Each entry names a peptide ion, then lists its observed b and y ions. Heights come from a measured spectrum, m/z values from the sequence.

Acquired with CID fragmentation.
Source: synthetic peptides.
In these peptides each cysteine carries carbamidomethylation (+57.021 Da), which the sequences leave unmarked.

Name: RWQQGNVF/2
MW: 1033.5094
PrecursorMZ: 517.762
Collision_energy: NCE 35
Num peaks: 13
166.09 10 y_1
265.15 6 y_2
343.19 2 b_2
385.69 5 b_6 2+
435.22 100 b_7 2+
436.22 38 y_4
471.25 7 b_3
564.28 4 y_5
599.30 13 b_4
656.33 2 b_5
692.34 2 y_6
770.37 17 b_6
869.44 37 b_7

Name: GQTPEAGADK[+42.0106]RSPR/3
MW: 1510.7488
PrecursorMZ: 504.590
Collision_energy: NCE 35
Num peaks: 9
186.09 9 b_2
287.14 12 b_3
343.21 32 y_5 2+
464.75 3 y_8 2+
499.23 75 b_10 2+
500.27 4 y_9 2+
564.79 6 y_10 2+
613.32 100 y_11 2+
663.84 46 y_12 2+

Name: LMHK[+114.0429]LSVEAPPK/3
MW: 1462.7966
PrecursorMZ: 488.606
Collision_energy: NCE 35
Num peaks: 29
147.11 5 y_1
171.11 2 y_3 2+
244.17 12 y_2
245.13 7 b_2
271.15 4 y_5 2+
312.67 8 b_4 2+
320.69 8 y_6 2+
341.22 48 y_3
364.20 6 y_7 2+
369.21 84 b_5 2+
382.19 14 b_3
412.26 100 y_4
420.74 4 y_8 2+
462.26 93 b_7 2+
526.78 28 b_8 2+
541.30 87 y_5
541.81 40 y_9 2+
562.30 37 b_9 2+
610.34 91 y_10 2+
624.33 63 b_4
640.37 41 y_6
659.35 16 b_11 2+
675.86 34 y_11 2+
727.40 44 y_7
737.41 14 b_5
824.44 7 b_6
840.48 3 y_8
923.51 4 b_7
1123.59 2 b_9

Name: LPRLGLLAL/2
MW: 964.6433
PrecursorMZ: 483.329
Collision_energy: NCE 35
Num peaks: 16
203.14 17 y_2
211.14 1 b_2
316.22 4 y_3
325.72 3 b_6 2+
367.25 5 b_3
382.26 9 b_7 2+
417.78 100 b_8 2+
426.79 11 y_8 2+
429.31 1 y_4
537.35 3 b_5
599.41 3 y_6
650.43 15 b_6
755.51 2 y_7
763.52 41 b_7
834.56 38 b_8
852.57 4 y_8

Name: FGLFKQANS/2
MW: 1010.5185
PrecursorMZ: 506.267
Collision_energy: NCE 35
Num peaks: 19
205.10 22 b_2
220.09 14 y_2
274.15 6 y_5 2+
291.13 3 y_3
318.18 47 b_3
396.72 6 b_7 2+
404.22 44 y_7 2+
419.19 11 y_4
432.73 22 y_8 2+
453.75 94 b_8 2+
465.25 36 b_4
547.28 56 y_5
593.34 11 b_5
694.35 100 y_6
721.40 14 b_6
792.44 56 b_7
807.44 22 y_7
864.46 14 y_8
906.48 14 b_8

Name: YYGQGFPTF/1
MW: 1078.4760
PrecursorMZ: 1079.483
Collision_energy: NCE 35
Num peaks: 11
327.13 6 b_2
364.19 14 y_3
511.26 10 y_4
512.21 10 b_4
568.28 7 y_5
696.34 7 y_6
716.30 100 b_6
753.36 28 y_7
813.36 2 b_7
914.40 44 b_8
916.42 7 y_8

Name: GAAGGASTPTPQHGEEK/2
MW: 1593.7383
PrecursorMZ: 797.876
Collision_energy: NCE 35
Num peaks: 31
276.16 4 y_2
314.15 2 b_5
385.18 5 b_6
462.22 10 y_4
463.22 2 y_8 2+
472.22 2 b_7
511.75 3 y_9 2+
573.26 5 b_8
599.28 11 y_5
605.79 3 y_11 2+
641.31 4 y_12 2+
670.32 5 b_9
698.33 15 y_14 2+
724.82 4 b_16 2+
727.34 2 y_6
733.85 17 y_15 2+
769.37 2 y_16 2+
771.36 8 b_10
824.39 33 y_7
925.44 3 y_8
996.47 3 b_12
1022.49 100 y_9
1123.54 23 y_10
1133.53 15 b_13
1190.55 2 b_14
1210.57 20 y_11
1281.61 3 y_12
1319.60 8 b_15
1338.63 1 y_13
1395.65 2 y_14
1448.64 3 b_16

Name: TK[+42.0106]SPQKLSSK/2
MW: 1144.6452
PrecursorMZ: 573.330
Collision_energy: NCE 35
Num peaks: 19
234.14 5 y_2
272.16 28 b_2
321.18 11 y_3
359.19 37 b_3
394.24 2 y_7 2+
434.26 9 y_4
437.75 8 y_8 2+
456.25 1 b_4
500.28 3 b_9 2+
522.81 12 y_9 2+
562.36 7 y_5
584.30 2 b_5
690.41 2 y_6
712.40 2 b_6
787.47 63 y_7
825.48 10 b_7
874.50 100 y_8
912.51 9 b_8
999.55 8 b_9

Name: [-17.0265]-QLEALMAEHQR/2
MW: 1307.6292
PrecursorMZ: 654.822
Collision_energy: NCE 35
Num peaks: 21
225.12 8 b_2
303.18 13 y_2
320.66 1 y_5 2+
354.17 30 b_3
386.18 6 y_6 2+
425.20 84 b_4
440.24 34 y_3
442.72 12 y_7 2+
478.24 20 y_8 2+
538.29 49 b_5
542.76 22 y_9 2+
569.28 40 y_4
640.32 89 y_5
669.33 15 b_6
740.36 8 b_7
771.36 100 y_6
869.41 1 b_8
884.44 24 y_7
955.48 5 y_8
1006.47 12 b_9
1134.52 7 b_10

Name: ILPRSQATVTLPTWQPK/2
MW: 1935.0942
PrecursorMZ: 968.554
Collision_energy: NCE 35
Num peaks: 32
372.22 6 y_3
480.33 3 b_4
535.31 2 y_9 2+
558.30 4 y_4
567.36 2 b_5
585.83 1 y_10 2+
590.86 1 b_11 2+
639.38 2 b_12 2+
659.35 2 y_5
689.91 1 b_13 2+
695.42 3 b_6
756.40 54 y_6
766.46 5 b_7
782.95 3 b_14 2+
806.94 2 y_14 2+
846.98 6 b_15 2+
855.47 24 y_15 2+
867.50 70 b_8
869.49 8 y_7
895.50 3 b_16 2+
912.01 3 y_16 2+
1067.62 15 b_10
1069.60 5 y_9
1170.65 5 y_10
1180.70 100 b_11
1241.69 3 y_11
1277.76 1 b_12
1369.75 2 y_12
1378.81 9 b_13
1456.78 4 y_13
1564.88 23 b_14
1692.94 61 b_15

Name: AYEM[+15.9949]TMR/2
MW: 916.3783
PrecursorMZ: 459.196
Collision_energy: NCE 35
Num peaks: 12
175.12 4 y_1
235.11 29 b_2
306.16 7 y_2
342.15 16 y_5 2+
364.15 6 b_3
407.21 12 y_3
423.68 23 y_6 2+
511.19 6 b_4
554.24 23 y_4
612.23 3 b_5
683.29 100 y_5
743.27 3 b_6

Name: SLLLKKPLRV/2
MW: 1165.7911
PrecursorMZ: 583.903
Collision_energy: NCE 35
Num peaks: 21
201.12 14 b_2
274.19 1 y_2
306.71 1 y_5 2+
314.21 43 b_3
342.24 2 b_6 2+
370.76 12 y_6 2+
387.27 3 y_3
390.77 4 b_7 2+
427.29 39 b_4
447.31 1 b_8 2+
484.32 100 y_4
525.36 55 b_9 2+
540.39 28 y_9 2+
555.39 66 b_5
612.42 85 y_5
683.48 21 b_6
740.51 69 y_6
780.53 5 b_7
853.60 24 y_7
893.62 2 b_8
966.68 4 y_8